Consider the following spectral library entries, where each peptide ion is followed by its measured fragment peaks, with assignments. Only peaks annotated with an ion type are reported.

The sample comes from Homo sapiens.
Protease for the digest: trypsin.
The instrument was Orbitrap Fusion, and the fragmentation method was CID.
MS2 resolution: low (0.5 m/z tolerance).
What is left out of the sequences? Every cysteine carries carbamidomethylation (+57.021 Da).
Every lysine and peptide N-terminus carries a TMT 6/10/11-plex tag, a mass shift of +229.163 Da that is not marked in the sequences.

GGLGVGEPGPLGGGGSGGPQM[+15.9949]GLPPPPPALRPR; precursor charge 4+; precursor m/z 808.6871
799.40 | 100 b7
1035.41 | 92 y22(2+)
760.68 | 47 y24(3+)
1217.45 | 41 y26(2+)
549.69 | 38 y10(2+)
1140.36 | 30 y24(2+)
613.45 | 25 b5
877.85 | 25 y17(2+)
978.24 | 25 y20(2+)
1006.20 | 19 y21(2+)
949.83 | 17 y19(2+)
849.16 | 13 y16(2+)
953.31 | 13 b9
921.23 | 10 y18(2+)
452.54 | 10 y8(2+)
514.40 | 6 b4
670.38 | 6 b6
903.43 | 5 y8
614.56 | 5 b5 iso1
457.37 | 3 b3
709.43 | 3 y6
671.24 | 3 b6 iso1
Reliability: confident, 99%

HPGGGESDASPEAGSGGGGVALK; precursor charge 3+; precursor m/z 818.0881
664.92 | 100 y13(2+)
560.37 | 83 y3
947.29 | 77 b20(2+)
982.35 | 65 b21(2+)
1031.63 | 47 y10
711.38 | 43 b13(2+)
675.85 | 43 b12(2+)
783.34 | 38 b15(2+)
739.96 | 38 b14(2+)
887.40 | 35 y8
489.38 | 33 y2
1039.20 | 33 b22(2+)
830.38 | 27 y7
376.28 | 26 y1
562.92 | 26 b10(2+)
774.45 | 24 b15-H2O(2+)
773.42 | 23 y6
802.93 | 23 b16-H2O(2+)
868.82 | 20 b18(2+)
897.75 | 19 b19(2+)
1043.38 | 19 y22(2+)
974.59 | 18 y9
655.96 | 17 y13-H2O(2+)
716.41 | 17 y5
367.20 | 16 b1
483.85 | 15 b8(2+)
659.42 | 15 y4
561.38 | 15 y3 iso1
840.14 | 15 b17(2+)
1328.60 | 13 y13
966.27 | 12 b8 or y20(2+)
519.43 | 11 b9(2+)
708.46 | 11 y14(2+)
973.46 | 9 b21-H2O(2+)
831.44 | 9 y7 iso1
1350.50 | 8 b12
764.20 | 8 b6
1421.59 | 7 b13
1329.61 | 7 y13 iso1
552.00 | 6 y11(2+)
743.93 | 5 y15(2+)
765.17 | 5 b6 iso1
490.43 | 4 y2 iso1
1351.43 | 4 b12 iso1
377.30 | 4 y1 iso1
Reliability: confident, 99%